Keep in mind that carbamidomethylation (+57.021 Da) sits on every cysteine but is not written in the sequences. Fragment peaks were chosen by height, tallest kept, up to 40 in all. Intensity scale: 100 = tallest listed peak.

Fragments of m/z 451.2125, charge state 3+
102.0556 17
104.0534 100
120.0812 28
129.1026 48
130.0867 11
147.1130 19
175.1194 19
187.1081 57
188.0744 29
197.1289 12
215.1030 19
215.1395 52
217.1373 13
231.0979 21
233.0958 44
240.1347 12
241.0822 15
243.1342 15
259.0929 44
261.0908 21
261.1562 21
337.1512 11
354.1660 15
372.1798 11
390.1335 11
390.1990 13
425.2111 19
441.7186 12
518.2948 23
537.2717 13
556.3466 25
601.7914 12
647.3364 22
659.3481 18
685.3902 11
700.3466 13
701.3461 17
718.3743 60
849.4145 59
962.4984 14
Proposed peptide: MEEIMAEKENK
Confidence: secure, 99%
Modified residues: none
Molecular formula: C55H94N14O21S2
Calculated monoisotopic mass: 1350.6159 Da
Species: Homo sapiens
Observed mass: 1350.616 Da
Residues the ladder does not order: M1-E2
Fragment assignments:
m/z 147.1130: y(1)
m/z 261.1562: y(2)
m/z 390.1990: y(3)
m/z 518.2948: y(4)
m/z 647.3364: y(5)
m/z 718.3743: y(6)
m/z 849.4145: y(7)
m/z 425.2111: y(7) 2+
m/z 962.4984: y(8)
m/z 261.0908: b(2)
m/z 390.1335: b(3)
m/z 129.1026: y(1)-H2O
m/z 130.0867: y(1)-NH3
m/z 701.3461: y(6)-NH3
m/z 537.2717: y(9)-H2O 2+
m/z 601.7914: y(10)-H2O 2+
m/z 233.0958: a(2)
m/z 215.1395: internal-EI-CO
m/z 231.0979: internal-EE-CO
m/z 241.0822: internal-EE-H2O
m/z 243.1342: internal-EI
m/z 259.0929: internal-EE
m/z 354.1660: internal-EEI-H2O
m/z 372.1798: internal-EEI
m/z 102.0556: imm E
m/z 104.0534: imm M

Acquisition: The sample derives from Homo sapiens. Recorded for this sample: material: bladder tissue; method: LC-MS/MS, Q Exactive HF. Precursors were fragmented using HCD.